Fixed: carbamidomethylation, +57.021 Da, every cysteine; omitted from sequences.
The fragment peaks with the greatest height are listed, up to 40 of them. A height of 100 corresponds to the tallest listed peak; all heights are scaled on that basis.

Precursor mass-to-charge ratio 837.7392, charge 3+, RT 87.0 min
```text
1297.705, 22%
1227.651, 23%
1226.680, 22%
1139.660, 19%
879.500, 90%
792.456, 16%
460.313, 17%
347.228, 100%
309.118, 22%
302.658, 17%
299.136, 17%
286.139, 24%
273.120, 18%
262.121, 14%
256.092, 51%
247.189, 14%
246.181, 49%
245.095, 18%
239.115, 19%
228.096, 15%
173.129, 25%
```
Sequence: VADGTCPM(ox)THQASFLSANFLTVK 0.90
Chemical formula: C109H171N29O35S2
Calculated mass: 2510.1934 Da
Intensity explained: 70%
Fragment annotation:
y2+: 246.181
y3+: 347.228
y4+: 460.313
y7+: 792.456
y8+: 879.500
y10+: 1139.660
y11+: 1226.680
y12+: 1297.705
b3+: 286.139
int. TH: 239.115
int. PM(ox): 245.095
int. NF: 262.121
int. SAN: 273.120

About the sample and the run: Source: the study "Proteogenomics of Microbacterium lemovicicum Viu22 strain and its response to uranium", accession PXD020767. Organism(s): Microbacterium sp. LEw-1055. Experimental condition: strain: Viu22. Digestion protease: trypsin. MS instrument: Q Exactive HF.